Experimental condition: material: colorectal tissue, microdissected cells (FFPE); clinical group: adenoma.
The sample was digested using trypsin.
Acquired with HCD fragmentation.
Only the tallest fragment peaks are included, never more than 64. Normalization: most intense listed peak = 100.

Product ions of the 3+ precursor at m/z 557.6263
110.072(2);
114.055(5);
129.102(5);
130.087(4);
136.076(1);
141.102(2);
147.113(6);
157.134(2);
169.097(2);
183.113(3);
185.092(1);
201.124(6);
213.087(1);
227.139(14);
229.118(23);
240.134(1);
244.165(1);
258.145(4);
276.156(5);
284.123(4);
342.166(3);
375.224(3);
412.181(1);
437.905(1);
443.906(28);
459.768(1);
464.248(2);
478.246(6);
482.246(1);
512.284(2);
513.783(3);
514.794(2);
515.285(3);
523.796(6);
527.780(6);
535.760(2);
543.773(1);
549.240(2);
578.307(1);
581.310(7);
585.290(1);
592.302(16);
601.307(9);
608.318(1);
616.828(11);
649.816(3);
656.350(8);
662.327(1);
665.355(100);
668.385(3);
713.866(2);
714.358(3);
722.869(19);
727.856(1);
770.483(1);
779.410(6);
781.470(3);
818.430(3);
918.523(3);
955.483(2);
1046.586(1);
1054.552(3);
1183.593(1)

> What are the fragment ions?
imm(H) at 110.072 | b1 at 114.055 | y1-H2O at 129.102 | y1-NH3 at 130.087 | int(PA-CO) at 141.102 | y1 at 147.113 | int(PA) at 169.097 | int(DP-CO) at 185.092 | int(LD-CO) at 201.124 | int(DP) at 213.087 | b2 at 227.139 | int(LD) at 229.118 | y2-H2O at 258.145 | y2 at 276.156 | int(DPA) at 284.123 | b3 at 342.166 | y3 at 375.224 | int(PADQ) at 412.181 | y11+++ at 443.906 | y7++ at 459.768 | y12+++ at 482.246 | y4 at 512.284 | y8-H2O++ at 514.794 | y8-NH3++ at 515.285 | y8++ at 523.796 | int(PADQH) at 549.240 | y9++ at 581.310 | y10-NH3++ at 608.318 | y10++ at 616.828 | y11-H2O++ at 656.350 | int(PADQHL) at 662.327 | y11++ at 665.355 | y5 at 668.385 | y12-H2O++ at 713.866 | y12-NH3++ at 714.358 | y12++ at 722.869 | y13++ at 779.410 | y6 at 781.470 | y7 at 918.523 | y8 at 1046.586

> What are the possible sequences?
(ac)-ALDPADQHLRHVEK (prob. 99%)